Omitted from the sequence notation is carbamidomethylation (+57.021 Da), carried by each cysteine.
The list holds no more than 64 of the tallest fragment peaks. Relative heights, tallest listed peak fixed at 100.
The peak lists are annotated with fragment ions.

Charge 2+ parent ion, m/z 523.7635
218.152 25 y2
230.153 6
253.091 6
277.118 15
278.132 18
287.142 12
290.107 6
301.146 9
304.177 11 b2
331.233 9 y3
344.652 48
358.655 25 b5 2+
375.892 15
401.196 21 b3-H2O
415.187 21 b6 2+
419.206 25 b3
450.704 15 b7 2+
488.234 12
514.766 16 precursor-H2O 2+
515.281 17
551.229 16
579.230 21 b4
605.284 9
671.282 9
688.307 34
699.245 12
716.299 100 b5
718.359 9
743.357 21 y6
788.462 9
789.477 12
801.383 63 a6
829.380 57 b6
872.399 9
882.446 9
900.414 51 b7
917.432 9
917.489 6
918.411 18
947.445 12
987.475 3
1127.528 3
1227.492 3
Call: FRDCHLAK, almost certain, 98%
Elemental formula: C45H71N15O12S; Calculated mass: 1045.5127 Da; Share of listed intensity explained: 58%; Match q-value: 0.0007; Measured neutral mass: 1045.512 Da; Order not fixed by the main ion series: F1-R2

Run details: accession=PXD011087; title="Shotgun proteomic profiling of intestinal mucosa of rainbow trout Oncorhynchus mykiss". The sample was taken from Oncorhynchus mykiss. Protease: trypsin. Spectra were acquired on TripleTOF 5600.